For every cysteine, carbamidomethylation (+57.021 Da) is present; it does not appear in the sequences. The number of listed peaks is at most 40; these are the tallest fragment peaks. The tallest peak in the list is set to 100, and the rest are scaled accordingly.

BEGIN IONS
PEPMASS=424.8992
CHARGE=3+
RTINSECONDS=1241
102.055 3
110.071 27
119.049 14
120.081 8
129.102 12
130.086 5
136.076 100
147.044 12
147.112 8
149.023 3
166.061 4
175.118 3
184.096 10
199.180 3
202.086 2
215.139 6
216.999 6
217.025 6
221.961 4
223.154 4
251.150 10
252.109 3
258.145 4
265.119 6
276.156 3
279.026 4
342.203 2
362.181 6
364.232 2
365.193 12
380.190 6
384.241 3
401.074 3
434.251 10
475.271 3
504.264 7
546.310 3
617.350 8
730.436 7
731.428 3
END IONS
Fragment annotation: {"y1 +K": 147.112, "y2 +E": 276.156, "y3 +K[Succinyl]": 504.264, "y4 +I": 617.350, "y5 +L": 730.436, "y6²⁺ +H": 434.251, "y1-H2O": 129.102, "y1-NH3": 130.086, "y2-H2O": 258.145, "y8-H2O²⁺": 546.310, "a2": 265.119, "int. IH-CO": 223.154, "int. IH": 251.150, "int. IK[Succinyl]": 342.203, "int. EIH-H2O": 362.181, "int. IHL": 364.232, "int. EIH": 380.190, "E immonium": 102.055, "H immonium": 110.071, "Y immonium": 136.076}
Ranked matches:
1. YEIHLIK[Succinyl]EK, probability 0.99
Molecular formula: C59H93N13O18; Theoretical neutral mass: 1271.6762 Da; Error: -0.3 ppm; Cleavages seen: 6 of 8; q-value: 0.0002; Protein match: Neural cell adhesion molecule L1 (L1cam, P11627); Organism: Mus musculus; Neutral mass: 1271.676 Da; Order taken from the database: Y1-I3

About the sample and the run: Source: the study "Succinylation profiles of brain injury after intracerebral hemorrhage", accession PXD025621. The sample originates from Mus musculus. Recorded for this sample: strain: C57BL/6; material: brain tissue; treatment: sham (saline injection); time: 3 days after surgery; extract: succinyllysine-enriched peptides. Protease for the digest: trypsin. Instrument and fragmentation method: Q Exactive HF, HCD.